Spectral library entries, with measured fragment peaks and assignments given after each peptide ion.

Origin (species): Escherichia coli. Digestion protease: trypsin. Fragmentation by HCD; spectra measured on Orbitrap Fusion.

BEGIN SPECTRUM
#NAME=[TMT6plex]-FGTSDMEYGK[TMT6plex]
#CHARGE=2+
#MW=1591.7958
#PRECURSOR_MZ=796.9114
#m/e	RA	label
159.139	4
176.166	10
181.606	7
181.613	5
188.166	9
230.176	68
349.250	10	a1
376.282	12	y1
377.244	12	b1
433.303	15	y2
434.266	7	b2
507.319	4	a3
535.314	4	b3
596.367	14	y3
725.409	5	y4
737.372	25	b5
765.438	6
775.398	6
788.407	15	prec-NH3++
856.449	11	y5
857.452	13
869.415	6
970.461	4
972.477	3
997.455	10	b7
998.458	14
1059.510	6
1133.524	4
1160.549	4
1161.521	8
1216.574	5	y9
1217.577	14
1218.547	4
1236.553	4
1364.646	12
1391.660	4
1417.673	12
1434.679	6
1435.684	100
1435.807	3
END SPECTRUM
Match confidence: 99%

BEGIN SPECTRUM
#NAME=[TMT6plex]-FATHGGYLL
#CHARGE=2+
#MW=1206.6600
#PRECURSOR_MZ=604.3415
#m/e	RA	label
110.071	7	imm H
136.075	7	imm Y
181.610	11
230.176	4
245.186	3	y2
249.159	2
278.113	4	int(GGY)
320.694	2
321.684	2
329.700	17
334.692	5	b4-H2O++
343.697	23	b4++
358.211	2
372.208	42	b5++
376.281	2
377.244	3	b1
378.705	3
386.721	4
391.713	4	b6-H2O++
400.719	100	b6++
437.235	3
448.281	4	b2
459.247	2
468.253	80
482.251	22	b7++
505.303	2
521.333	2	a3
524.795	2
531.319	4	b3-H2O
549.329	19	b3
658.392	2	a4
668.378	2	b4-H2O
686.388	6	b4
743.409	2	b5
793.398	4
800.431	6	b6
826.484	3
906.484	2
935.498	3	a7
963.494	2	b7
END SPECTRUM
Match confidence: 99%

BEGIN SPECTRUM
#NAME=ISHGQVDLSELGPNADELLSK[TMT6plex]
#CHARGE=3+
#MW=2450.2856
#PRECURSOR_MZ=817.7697
#m/e	RA	label
110.071	5	imm H
167.081	4
181.607	22
181.614	7
212.102	17	int(PN)
217.081	4	int(SE)
230.176	23
269.124	8	int(GPN)
283.139	10	int(PNA)
320.171	5	b3-H2O
338.182	7	b3
340.161	4	int(GPNA)
376.281	35
381.140	5
395.203	4	b4
398.166	16	int(PNAD)
410.177	5	int(SHGQ)
438.161	4
455.187	9
463.313	100
523.261	11	b5
527.209	5	int(PNADE)
537.241	5
576.397	72
622.329	11	b6
624.273	4
689.481	29	y4
737.356	23	b7
800.513	5	y5-H2O
850.440	10	b8
919.461	9	b9-H2O
933.549	20	y6
937.471	6	b9
1004.586	8	y7
1048.502	9	b10-H2O
1066.514	14	b10
1179.598	12	b11
1236.619	11	b12
1237.624	12	b12 iso1
1272.704	5	y10
END SPECTRUM
Match confidence: 99%

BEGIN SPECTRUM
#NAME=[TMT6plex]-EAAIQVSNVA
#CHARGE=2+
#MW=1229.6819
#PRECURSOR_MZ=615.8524
#m/e	RA	label
169.097	3	int(VS-H2O)
181.610	4
183.112	3
186.123	8	int(NV-CO)
187.107	2	int(VS)
189.123	6	y2
202.082	13	int(SN)
211.107	2
214.118	4	int(NV)
230.176	3
242.150	5	int(IQ)
256.129	5
279.145	2
280.129	3
283.140	3	int(VSN-H2O)
297.155	6
301.150	8	int(VSN)
307.692	21
316.205	6
359.219	5	b1
371.721	23
421.255	7
430.256	8	b2
455.766	3
464.771	5
473.298	3	a3
501.293	81	b3
548.324	3
571.327	7
586.382	6
631.403	4
714.440	6	a5
742.435	100	b5
813.508	2	a6
841.503	17	b6
910.524	13	b7-H2O
928.535	9	b7
1014.586	2	a8
1024.567	4	b8-H2O
1042.578	11	b8
END SPECTRUM
Match confidence: 99%